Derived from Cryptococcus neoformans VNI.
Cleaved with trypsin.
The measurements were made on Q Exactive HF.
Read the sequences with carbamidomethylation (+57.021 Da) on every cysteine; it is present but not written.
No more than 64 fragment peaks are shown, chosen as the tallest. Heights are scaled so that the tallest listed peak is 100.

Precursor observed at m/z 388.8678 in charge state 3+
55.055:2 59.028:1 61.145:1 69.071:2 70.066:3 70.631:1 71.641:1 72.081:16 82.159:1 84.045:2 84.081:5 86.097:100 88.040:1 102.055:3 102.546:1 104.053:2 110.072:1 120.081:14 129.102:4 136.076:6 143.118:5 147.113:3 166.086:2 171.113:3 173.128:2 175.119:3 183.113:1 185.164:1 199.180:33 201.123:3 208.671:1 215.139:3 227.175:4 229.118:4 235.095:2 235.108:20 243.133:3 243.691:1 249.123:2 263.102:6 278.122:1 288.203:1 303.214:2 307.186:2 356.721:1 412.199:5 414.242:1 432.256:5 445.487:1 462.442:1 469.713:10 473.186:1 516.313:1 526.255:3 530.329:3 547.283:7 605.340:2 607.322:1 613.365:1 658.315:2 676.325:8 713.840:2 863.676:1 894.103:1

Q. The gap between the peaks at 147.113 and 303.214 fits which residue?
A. Gap: 156.101 | Match: arginine (R) | Residue mass: 156.101

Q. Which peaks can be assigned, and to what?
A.
147.11 → y1
303.21 → y2
432.26 → y3
547.28 → y4
676.33 → y5
412.20 → y6²⁺
469.71 → y7²⁺
526.26 → y8²⁺
227.18 → b2
129.10 → y1-H2O
414.24 → y3-H2O
658.32 → y5-H2O
199.18 → a2
201.12 → ID-CO internal
229.12 → ID internal
235.11 → DF-CO internal
263.10 → DF internal
84.05 → E-H2O immonium
84.08 → K-NH3 immonium
86.10 → L/I immonium
88.04 → D immonium
102.06 → E immonium
120.08 → F immonium

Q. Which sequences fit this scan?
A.
1) LIDFEDERK [very high, 99%]

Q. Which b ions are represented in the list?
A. b2.

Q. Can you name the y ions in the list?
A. y1, y2, y3, y4, y5, y6, y7 and y8.

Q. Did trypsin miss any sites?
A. 1, C-terminal to R8.

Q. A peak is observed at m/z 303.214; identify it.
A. For m/z 303.214, the assignment is y2: the last 2 residues (RK), charge 1+.